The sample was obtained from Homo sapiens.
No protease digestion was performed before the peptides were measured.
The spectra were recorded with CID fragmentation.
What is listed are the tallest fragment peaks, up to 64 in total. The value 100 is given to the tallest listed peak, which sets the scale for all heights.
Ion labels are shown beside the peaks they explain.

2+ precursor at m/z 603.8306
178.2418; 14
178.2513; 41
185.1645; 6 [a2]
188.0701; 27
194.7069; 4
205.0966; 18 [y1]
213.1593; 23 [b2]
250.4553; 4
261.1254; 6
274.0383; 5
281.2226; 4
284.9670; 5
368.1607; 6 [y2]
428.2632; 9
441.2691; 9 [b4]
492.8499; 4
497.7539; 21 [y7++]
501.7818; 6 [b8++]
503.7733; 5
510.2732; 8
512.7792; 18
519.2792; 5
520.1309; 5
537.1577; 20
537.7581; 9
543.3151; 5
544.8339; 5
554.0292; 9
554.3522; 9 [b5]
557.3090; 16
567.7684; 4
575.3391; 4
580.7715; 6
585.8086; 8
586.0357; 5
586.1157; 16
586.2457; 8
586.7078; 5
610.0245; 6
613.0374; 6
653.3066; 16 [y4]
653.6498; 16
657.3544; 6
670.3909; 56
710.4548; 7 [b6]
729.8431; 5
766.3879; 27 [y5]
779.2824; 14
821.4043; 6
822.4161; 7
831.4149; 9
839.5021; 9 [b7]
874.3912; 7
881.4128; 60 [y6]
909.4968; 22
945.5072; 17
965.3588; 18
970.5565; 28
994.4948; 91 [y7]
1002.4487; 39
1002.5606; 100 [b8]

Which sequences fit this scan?
* VLIDIREYW 0.99